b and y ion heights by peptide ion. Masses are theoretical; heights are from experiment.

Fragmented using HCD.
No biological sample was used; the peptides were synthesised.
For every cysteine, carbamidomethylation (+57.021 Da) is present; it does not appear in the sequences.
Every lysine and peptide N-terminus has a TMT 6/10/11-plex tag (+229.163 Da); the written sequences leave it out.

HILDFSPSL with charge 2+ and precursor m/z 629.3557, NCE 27
219.134,6% (y(2))
316.187,100% (y(3))
354.716,5% (b(4) 2+)
367.229,3% (b(1))
403.219,13% (y(4))
428.250,5% (b(5) 2+)
471.766,16% (b(6) 2+)
480.313,5% (b(2))
520.292,10% (b(7) 2+)
563.808,10% (b(8) 2+)
593.397,6% (b(3))
708.424,11% (b(4))
855.493,15% (b(5))
942.525,57% (b(6))

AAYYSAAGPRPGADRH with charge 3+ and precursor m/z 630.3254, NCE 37
156.077,48% (y(1))
301.207,17% (b(1))
312.178,36% (y(2))
326.662,5% (y(6) 2+)
372.244,21% (b(2))
404.712,3% (y(7) 2+)
535.308,33% (b(3))
596.302,4% (y(12) 2+)
619.330,18% (b(10) 2+)
652.316,33% (y(6))
677.834,5% (y(13) 2+)
698.371,21% (b(4))
759.366,6% (y(14) 2+)
785.403,25% (b(5))
789.399,100% (b(14) 2+)
794.884,9% (y(15) 2+)
808.417,15% (y(7))
856.440,24% (b(6))
927.477,13% (b(7))
984.499,11% (b(8))

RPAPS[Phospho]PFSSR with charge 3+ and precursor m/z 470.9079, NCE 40
175.119,100% (y(1))
193.639,18% (b(1) 2+)
242.166,6% (b(2) 2+)
262.151,8% (y(2))
277.684,44% (b(3) 2+)
297.156,8% (y(5) 2+)
326.211,24% (b(4) 2+)
349.183,19% (y(3))
386.271,17% (b(1))
496.251,30% (y(4))
554.361,7% (b(3))
593.304,82% (y(5))

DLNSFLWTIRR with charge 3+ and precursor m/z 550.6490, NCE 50
175.119,94% (y(1))
273.180,3% (y(4) 2+)
331.220,2% (y(2))
345.197,99% (b(1))
422.761,1% (y(6) 2+)
444.304,3% (y(3))
458.281,57% (b(2))
545.352,8% (y(4))
572.324,100% (b(3))
653.375,3% (y(10) 2+)
659.356,48% (b(4))
731.431,4% (y(5))
806.425,10% (b(5))
919.509,2% (b(6))

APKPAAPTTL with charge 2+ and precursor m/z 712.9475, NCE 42
132.102,5% (y(1))
233.150,25% (y(2))
301.207,93% (b(1))
334.197,6% (y(3))
398.260,8% (b(2))
431.250,28% (y(4))
462.308,100% (b(5) 2+)
497.826,78% (b(6) 2+)
502.287,6% (y(5))
546.352,5% (b(7) 2+)
596.876,13% (b(8) 2+)
647.400,2% (b(9) 2+)
670.377,10% (y(7))
755.518,16% (b(3))
852.571,2% (b(4))
923.608,14% (b(5))
994.645,9% (b(6))
1027.635,1% (y(8))
1124.688,6% (y(9))

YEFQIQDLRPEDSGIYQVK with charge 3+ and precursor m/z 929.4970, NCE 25
376.276,32% (y(1))
383.737,5% (y(4) 2+)
475.344,25% (y(2))
603.403,27% (y(3))
682.867,61% (y(10) 2+)
711.883,100% (b(9) 2+)
760.409,9% (b(10) 2+)
760.917,5% (y(11) 2+)
766.466,57% (y(4))
824.930,18% (b(11) 2+)
879.550,7% (y(5))
882.444,68% (b(12) 2+)
910.487,4% (b(5))
925.960,16% (b(13) 2+)
936.572,14% (y(6))
954.470,23% (b(14) 2+)
1011.013,52% (b(15) 2+)
1023.604,36% (y(7))
1092.544,23% (b(16) 2+)
1138.631,12% (y(8))
1156.573,18% (b(17) 2+)
1206.108,16% (b(18) 2+)
1267.673,7% (y(9))
1364.726,62% (y(10))
1422.758,30% (b(9))

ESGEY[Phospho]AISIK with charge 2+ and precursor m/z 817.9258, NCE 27
359.213,63% (b(1))
376.276,100% (y(1))
446.245,32% (b(2))
489.360,29% (y(2))
503.266,8% (b(3))
576.392,55% (y(3))
632.309,18% (b(4))
689.476,13% (y(4))
875.339,13% (b(5))
946.376,14% (b(6))
1003.543,15% (y(6))
1059.460,34% (b(7))
1146.492,14% (b(8))
1189.607,21% (y(8))
1259.576,18% (b(9))
1276.639,32% (y(9))

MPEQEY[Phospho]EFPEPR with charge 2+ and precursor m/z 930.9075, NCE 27
175.119,4% (y(1))
272.172,96% (y(2))
361.211,100% (b(1))
401.214,1% (y(3))
458.263,2% (b(2))
498.267,16% (y(4))
587.306,11% (b(3))
645.336,17% (y(5))
715.365,4% (b(4))
750.806,15% (y(11) 2+)
774.378,1% (y(6))
844.407,6% (b(5))
1017.408,4% (y(7))
1087.437,1% (b(6))
1146.450,1% (y(8))
1216.479,7% (b(7))
1363.548,6% (b(8))
1500.604,18% (y(11))
1589.643,9% (b(10))

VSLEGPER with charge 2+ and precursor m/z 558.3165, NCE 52
175.119,100% (y(1))
304.162,3% (y(2))
329.239,37% (b(1))
401.214,6% (y(3))
416.271,51% (b(2))
458.236,37% (y(4))
529.355,21% (b(3))
587.278,2% (y(5))
658.397,14% (b(4))
700.362,2% (y(6))
715.419,12% (b(5))
787.394,5% (y(7))

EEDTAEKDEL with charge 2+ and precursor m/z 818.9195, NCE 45
359.213,57% (b(1))
488.255,31% (b(2))
603.282,100% (b(3))
688.851,5% (b(8) 2+)
704.330,31% (b(4))
733.429,11% (y(4))
775.367,18% (b(5))
862.472,4% (y(5))
904.410,14% (b(6))
933.509,3% (y(6))
1034.557,5% (y(7))
1149.584,2% (y(8))
1278.626,2% (y(9))

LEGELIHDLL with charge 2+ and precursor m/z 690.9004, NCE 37
245.186,1% (y(2))
343.254,7% (b(1))
472.297,8% (b(2))
497.272,18% (y(4))
511.298,23% (b(7) 2+)
529.318,4% (b(3))
568.811,100% (b(8) 2+)
610.356,1% (y(5))
625.353,6% (b(9) 2+)
658.361,53% (b(4))
771.445,84% (b(5))
884.529,62% (b(6))

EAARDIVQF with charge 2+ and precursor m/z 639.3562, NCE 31
166.086,5% (y(1))
294.145,11% (y(2))
329.198,4% (b(4) 2+)
359.213,12% (b(1))
386.711,57% (b(5) 2+)
393.213,2% (y(3))
430.250,4% (b(2))
443.253,13% (b(6) 2+)
492.787,25% (b(7) 2+)
501.287,7% (b(3))
556.817,100% (b(8) 2+)
772.415,5% (b(5))
777.425,3% (y(6))
848.462,7% (y(7))
885.499,6% (b(6))
919.500,26% (y(8))
984.568,22% (b(7))
1112.626,4% (b(8))

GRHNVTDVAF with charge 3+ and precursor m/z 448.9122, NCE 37
166.086,18% (y(1))
237.123,2% (y(2))
347.701,2% (b(4) 2+)
397.235,2% (b(5) 2+)
443.293,1% (b(2))
447.759,3% (b(6) 2+)
505.272,100% (b(7) 2+)
554.807,5% (b(8) 2+)
590.325,2% (b(9) 2+)
1009.538,3% (b(7))